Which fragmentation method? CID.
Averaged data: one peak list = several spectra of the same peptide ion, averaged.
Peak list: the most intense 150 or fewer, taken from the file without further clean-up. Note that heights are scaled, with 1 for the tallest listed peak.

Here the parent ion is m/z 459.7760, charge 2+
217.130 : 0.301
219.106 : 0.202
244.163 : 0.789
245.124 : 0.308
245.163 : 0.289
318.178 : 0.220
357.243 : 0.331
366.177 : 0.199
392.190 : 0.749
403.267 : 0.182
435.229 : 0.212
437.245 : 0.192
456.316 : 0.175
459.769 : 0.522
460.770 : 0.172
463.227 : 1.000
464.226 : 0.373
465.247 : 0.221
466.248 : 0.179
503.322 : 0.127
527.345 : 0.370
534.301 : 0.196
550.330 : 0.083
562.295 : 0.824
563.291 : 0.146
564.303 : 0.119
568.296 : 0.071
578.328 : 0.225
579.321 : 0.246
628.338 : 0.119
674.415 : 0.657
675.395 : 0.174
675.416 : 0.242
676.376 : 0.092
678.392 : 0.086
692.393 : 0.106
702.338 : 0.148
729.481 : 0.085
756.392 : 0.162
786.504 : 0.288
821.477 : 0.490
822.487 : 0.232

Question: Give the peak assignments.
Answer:
mz,ion
217.130,a(2)
219.106,internal-FA
244.163,y(2)
245.124,b(2)
245.163,y(2) M+1
318.178,internal-FAV
357.243,y(3)
366.177,internal-FFA
392.190,b(3)
435.229,a(4)
456.316,y(4)
459.769,precursor++
463.227,b(4)
464.226,b(4) M+1
465.247,internal-FFAV
527.345,y(5)
534.301,a(5)
562.295,b(5)
563.291,b(5) M+1
674.415,y(6)
675.416,y(6) M+1
821.477,y(7)
822.487,y(7) M+1

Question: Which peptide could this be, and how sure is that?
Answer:
1) PFFAVIPK | 0.99

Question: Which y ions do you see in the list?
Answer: y2, y3, y4, y5, y6 and y7.

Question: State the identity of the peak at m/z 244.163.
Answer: Assignment for m/z 244.163: y(2), i.e. the last 2 residues (PK), charge 1+.

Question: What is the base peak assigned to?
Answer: Ion b(4) is the peak at m/z 463.227: the first 4 residues (PFFA), charge 1+.